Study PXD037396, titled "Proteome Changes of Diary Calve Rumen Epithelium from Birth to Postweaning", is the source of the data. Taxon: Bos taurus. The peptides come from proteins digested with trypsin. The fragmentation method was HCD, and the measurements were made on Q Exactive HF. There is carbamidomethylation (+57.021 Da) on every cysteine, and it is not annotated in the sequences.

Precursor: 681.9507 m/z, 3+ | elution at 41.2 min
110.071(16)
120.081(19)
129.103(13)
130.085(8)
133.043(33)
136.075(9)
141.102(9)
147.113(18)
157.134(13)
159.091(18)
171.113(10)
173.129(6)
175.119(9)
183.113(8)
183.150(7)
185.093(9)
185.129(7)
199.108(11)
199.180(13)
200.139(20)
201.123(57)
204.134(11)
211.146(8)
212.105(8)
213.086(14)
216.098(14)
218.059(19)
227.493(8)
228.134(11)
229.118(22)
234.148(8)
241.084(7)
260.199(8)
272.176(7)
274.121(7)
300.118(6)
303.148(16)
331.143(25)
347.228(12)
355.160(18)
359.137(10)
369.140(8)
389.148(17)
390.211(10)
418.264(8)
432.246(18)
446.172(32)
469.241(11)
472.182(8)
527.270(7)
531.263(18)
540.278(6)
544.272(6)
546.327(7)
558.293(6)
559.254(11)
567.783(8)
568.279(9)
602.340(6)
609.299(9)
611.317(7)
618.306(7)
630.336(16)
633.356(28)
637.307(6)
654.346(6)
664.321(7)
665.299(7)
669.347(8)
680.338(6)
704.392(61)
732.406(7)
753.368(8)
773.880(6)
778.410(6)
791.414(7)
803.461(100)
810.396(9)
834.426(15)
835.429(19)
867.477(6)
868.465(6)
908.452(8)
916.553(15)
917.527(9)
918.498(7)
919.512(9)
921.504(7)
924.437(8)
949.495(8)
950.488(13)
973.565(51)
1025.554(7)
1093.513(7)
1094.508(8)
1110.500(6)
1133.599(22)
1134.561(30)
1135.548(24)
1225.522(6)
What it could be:
#1 (+42.01)-ASPDWGYDGENGPEHWGK	90%
Modified residues: acetylation on the N-terminus; Mass error: -4.5 ppm; Matched intensity: 11%; Cleavages seen: 9 of 17; Measured neutral mass: 2042.830 Da; Order taken from the database: A1-Y7, G9-E10, P13-E14
Labelled peaks: [(110.071, "imm(H)"), (129.103, "y1-H2O"), (130.085, "y1-NH3"), (136.075, "imm(Y)"), (147.113, "y1"), (159.091, "imm(W)"), (204.134, "y2"), (390.211, "y3"), (527.270, "y4"), (753.368, "y6"), (810.396, "y7"), (924.437, "y8"), (1110.500, "y10"), (1225.522, "y11")]